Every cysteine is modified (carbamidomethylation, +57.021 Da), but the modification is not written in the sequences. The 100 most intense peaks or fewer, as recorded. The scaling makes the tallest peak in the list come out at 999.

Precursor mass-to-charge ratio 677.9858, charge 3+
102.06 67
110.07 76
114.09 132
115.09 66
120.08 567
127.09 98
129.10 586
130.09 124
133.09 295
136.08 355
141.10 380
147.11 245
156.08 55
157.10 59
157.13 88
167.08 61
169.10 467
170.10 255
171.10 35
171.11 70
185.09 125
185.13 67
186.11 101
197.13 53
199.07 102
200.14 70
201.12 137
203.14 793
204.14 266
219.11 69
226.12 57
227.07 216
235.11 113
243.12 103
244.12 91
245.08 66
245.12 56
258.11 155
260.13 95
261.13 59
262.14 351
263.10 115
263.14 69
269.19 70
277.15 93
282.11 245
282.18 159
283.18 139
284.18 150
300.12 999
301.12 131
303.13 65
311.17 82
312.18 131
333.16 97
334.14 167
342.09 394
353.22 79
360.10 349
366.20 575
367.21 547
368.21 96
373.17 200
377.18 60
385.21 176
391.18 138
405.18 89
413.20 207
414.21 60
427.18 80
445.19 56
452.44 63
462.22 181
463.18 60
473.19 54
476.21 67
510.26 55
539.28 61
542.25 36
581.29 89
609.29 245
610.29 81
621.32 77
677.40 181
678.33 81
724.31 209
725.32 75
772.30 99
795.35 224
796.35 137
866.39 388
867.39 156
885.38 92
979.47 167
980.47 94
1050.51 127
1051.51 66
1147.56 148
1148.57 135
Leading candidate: EDDLPSDLPALAADFAEDK
Confidence: secure, 99%
PTMs: none
Chemical formula: C88H134N20O35
Precursor error: +1.7 ppm
Bonds covered: 15 of 18
Source protein: Albumin (ALB, P35747)
Location: 318-336
Order not fixed by the main ion series: E1-D2, P5-D7
Peak labels:
102.06 a1
120.08 imm. F
129.10 y1-H2O
130.09 y1-NH3
147.11 y1
227.07 b2-H2O
245.08 b2
258.11 internal-AAD
262.14 y2
263.14 y2 M+1
282.11 internal-PSD-H2O
282.18 internal-LPA
300.12 internal-PSD
301.12 internal-PSD M+1
334.14 internal-ADF
342.09 b3-H2O
353.22 internal-PALA
360.10 b3
373.17 y3-H2O
391.18 y3
405.18 internal-AADF
413.20 internal-DLPS
414.21 internal-DLPS M+1
445.19 y4-NH3
462.22 y4
463.18 internal-DFAE
473.19 b4
510.26 internal-PSDLP
539.28 internal-PALAAD
581.29 internal-PSDLPA
609.29 y5
610.29 y5 M+1
724.31 y6
725.32 y6 M+1
772.30 b7
795.35 y7
796.35 y7 M+1
866.39 y8
867.39 y8 M+1
885.38 b8
979.47 y9
980.47 y9 M+1
1050.51 y10
1051.51 y10 M+1
1147.56 y11
1148.57 y11 M+1

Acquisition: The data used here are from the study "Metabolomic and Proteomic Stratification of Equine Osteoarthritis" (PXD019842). Sample from Equus caballus. Experimental condition: material: synovial fluid; extract: ProteoMiner depleted. Cleavage enzyme: trypsin. Instrument = Q Exactive.